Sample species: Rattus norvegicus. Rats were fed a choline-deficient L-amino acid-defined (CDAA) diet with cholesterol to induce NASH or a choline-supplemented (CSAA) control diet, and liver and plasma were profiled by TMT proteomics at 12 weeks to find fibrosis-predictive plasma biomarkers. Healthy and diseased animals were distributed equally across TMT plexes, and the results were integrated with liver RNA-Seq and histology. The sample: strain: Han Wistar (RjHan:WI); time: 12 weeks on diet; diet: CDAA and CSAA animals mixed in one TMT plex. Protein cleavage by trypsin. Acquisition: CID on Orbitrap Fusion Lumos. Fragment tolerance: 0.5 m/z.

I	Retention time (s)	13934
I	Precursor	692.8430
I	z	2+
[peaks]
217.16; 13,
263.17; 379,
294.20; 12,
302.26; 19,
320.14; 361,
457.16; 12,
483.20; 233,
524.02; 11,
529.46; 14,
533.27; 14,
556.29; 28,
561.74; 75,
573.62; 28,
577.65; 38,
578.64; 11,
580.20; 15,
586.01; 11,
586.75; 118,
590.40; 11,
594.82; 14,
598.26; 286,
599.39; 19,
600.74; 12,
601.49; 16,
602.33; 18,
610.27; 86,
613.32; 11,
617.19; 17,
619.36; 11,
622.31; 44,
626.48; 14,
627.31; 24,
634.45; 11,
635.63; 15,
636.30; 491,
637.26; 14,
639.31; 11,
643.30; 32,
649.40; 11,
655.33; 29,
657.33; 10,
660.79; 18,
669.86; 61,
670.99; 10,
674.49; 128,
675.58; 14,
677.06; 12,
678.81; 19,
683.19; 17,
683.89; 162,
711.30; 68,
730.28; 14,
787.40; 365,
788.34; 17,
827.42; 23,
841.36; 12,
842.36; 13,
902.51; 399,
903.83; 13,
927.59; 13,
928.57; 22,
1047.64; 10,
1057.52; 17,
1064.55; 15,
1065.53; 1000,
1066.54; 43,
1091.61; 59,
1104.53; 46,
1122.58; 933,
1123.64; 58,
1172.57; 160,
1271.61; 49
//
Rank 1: [+229.1629]-SEDILDYGPF
Chance of being right: 99%
PTMs: a TMT 6/10/11-plex tag on the N-terminus; Theoretical neutral mass: 1383.6761 Da; From protein: Dolichyl-diphosphooligosaccharide--protein glycosyltransferase subunit 1 (Rpn1, P07153); Residues: 192-201; Taxon: Rattus norvegicus; Observed mass: 1383.671 Da; Residues the ladder does not order: S1-I4, P9-F10
Fragment assignments: 1065.53 -> b7 | 1122.58 -> b8 | 902.51 -> b6 | 263.17 -> y2 | 787.40 -> b5 | 320.14 -> y3 | 598.26 -> y5 | 483.20 -> y4 | 683.89 -> precursor-H2O 2+ | 674.49 -> b4 | 711.30 -> y6 | 1123.64 -> b8 isotope | 1104.53 -> b8-H2O | 1066.54 -> b7 isotope | 599.39 -> y5 isotope | 788.34 -> b5 isotope | 675.58 -> b4 isotope